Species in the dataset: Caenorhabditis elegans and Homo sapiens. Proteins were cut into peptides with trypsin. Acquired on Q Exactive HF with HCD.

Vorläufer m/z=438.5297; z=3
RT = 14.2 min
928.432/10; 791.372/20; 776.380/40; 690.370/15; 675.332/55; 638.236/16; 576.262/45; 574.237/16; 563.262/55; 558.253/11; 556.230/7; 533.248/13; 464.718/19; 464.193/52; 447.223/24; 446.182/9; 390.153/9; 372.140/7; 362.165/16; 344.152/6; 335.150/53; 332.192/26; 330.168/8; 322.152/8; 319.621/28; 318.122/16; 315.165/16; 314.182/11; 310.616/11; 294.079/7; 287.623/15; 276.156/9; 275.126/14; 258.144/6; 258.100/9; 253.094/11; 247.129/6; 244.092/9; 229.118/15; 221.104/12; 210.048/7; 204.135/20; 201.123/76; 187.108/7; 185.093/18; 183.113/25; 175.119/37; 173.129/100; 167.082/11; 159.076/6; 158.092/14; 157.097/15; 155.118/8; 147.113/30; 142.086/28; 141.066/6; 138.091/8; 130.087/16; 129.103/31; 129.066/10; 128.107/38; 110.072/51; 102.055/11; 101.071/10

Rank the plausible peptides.
TM(ox)HHDIVEC(cam)R (confidence 99%)

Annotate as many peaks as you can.
563.262 = y4, 335.150 = y2, 464.193 = y3, 110.072 = imm. H, 175.119 = y1, 319.621 = b5^2, 791.372 = y6, 464.718 = y7^2, 185.093 = b2-CH4SO, 638.236 = b5, 574.237 = b5-CH4SO, 318.122 = y2-NH3, 158.092 = y1-NH3, 533.248 = y8^2, 310.616 = b5-H2O^2, 102.055 = imm. E, 928.432 = y7, 390.153 = internal-HHD, 446.182 = y3-H2O, 322.152 = b3-CH4SO